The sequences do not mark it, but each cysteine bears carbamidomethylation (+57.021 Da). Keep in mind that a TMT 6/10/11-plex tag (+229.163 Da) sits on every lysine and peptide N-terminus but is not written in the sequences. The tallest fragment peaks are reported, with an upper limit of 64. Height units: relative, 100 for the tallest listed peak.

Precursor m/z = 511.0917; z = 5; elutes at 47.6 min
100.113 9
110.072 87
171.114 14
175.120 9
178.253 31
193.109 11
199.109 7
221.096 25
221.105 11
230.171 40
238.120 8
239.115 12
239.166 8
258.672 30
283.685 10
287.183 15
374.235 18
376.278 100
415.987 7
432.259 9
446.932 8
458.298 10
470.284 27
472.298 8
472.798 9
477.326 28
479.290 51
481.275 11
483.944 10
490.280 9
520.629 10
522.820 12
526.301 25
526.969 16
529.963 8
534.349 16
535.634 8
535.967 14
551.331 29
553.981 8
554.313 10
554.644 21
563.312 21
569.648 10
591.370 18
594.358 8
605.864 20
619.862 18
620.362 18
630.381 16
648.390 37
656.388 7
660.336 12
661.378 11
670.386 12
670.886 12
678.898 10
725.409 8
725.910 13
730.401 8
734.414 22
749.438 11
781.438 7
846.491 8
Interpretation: KCPVTGHTQHTPTGGGTK
Est. probability: 99%
Modified residues: only the fixed ones
Intensity explained: 60%
Bond coverage: 15 of 17
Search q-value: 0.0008
Protein match: Catalase-peroxidase (katG, Q24YU1)
Taxon: Desulfitobacterium hafniense
Precursor neutral mass: 2550.422 Da
Order not shown by the fragments: K1-C2, P3-V4
Marked peaks:
y1	376.278
y2	477.326
y2^2+	239.166
y3	534.349
y4	591.370
y5	648.390
y6	749.438
y7	846.491
b2^2+	374.235
b4^2+	472.298
b5^2+	522.820
b6^2+	551.331
b7^2+	619.862
b8^2+	670.386
b9^2+	734.414
b10^3+	535.634
y3-18^2+	258.672
y4-18^2+	287.183
y5-18	630.381
b8-18^2+	661.378
b9-18^2+	725.409
int TP-28	171.114
int TP	199.109
int HT-18	221.105
int HT	239.115
immonium H	110.072
tag ion	230.171
b4^2+ 13C	472.798
b10^3+ 13C	535.967
b7^2+ 13C	620.362
b8^2+ 13C	670.886
b9-18^2+ 13C	725.910

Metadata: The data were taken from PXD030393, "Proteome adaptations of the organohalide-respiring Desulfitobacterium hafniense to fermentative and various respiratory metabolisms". The sample analysed here came from Desulfitobacterium hafniense DCB-2. Recorded for this sample: strain: DCB-2; material: cells; extract: OFF-Gel peptide fraction; fraction: 12. Digestion: trypsin. Spectra were acquired by HCD fragmentation; the instrument was Orbitrap Fusion Lumos.